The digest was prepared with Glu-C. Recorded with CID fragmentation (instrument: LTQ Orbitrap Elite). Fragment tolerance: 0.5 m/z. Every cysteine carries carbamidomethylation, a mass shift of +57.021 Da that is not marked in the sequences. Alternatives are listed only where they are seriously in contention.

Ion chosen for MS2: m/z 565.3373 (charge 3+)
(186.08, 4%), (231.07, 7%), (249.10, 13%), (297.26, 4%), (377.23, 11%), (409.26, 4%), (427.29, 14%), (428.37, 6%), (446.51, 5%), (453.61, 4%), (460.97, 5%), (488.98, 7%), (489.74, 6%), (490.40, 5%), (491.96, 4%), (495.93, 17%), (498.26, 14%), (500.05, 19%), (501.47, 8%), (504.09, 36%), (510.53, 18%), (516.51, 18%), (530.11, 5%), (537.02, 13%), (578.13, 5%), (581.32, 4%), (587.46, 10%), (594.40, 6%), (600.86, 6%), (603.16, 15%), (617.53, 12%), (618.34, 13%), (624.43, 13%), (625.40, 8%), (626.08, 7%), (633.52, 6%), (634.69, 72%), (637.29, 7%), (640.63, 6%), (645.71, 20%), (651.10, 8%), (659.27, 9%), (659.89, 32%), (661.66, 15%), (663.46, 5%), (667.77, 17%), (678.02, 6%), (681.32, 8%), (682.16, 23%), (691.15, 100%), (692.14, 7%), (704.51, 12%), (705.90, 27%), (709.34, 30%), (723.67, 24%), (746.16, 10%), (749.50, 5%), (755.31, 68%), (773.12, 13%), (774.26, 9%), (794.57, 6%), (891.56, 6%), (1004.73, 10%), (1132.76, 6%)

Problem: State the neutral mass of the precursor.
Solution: Applying (m/z − 1.00728) × 3 yields 1692.990 Da.

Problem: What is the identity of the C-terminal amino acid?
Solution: That is glutamate (E).

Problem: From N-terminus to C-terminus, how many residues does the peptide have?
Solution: 15 residues long.

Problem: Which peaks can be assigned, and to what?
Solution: b2 (186.08) | y2-H2O (231.07) | y2 (249.10) | y3 (377.23) | b4-H2O (409.26) | b4 (427.29) | b4 M+1 (428.37) | y4 (490.40) | y9(2+) (500.05) | y13(3+) (504.09) | b14(3+) (516.51) | y10(2+) (578.13) | y5 (587.46) | b11(2+) (603.16) | y11(2+) (634.69) | b12(2+) (659.89) | y12(2+) (691.15) | b13(2+) (723.67) | y13-H2O(2+) (746.16) | y13(2+) (755.31)

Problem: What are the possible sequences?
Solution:
- GQKIIRPLSNPIKTE (99%)

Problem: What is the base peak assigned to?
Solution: Ion y12(2+) is the peak at m/z 691.15: the last 12 residues (IIRPLSNPIKTE), charge 2+.

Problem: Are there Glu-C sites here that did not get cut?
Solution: None were missed.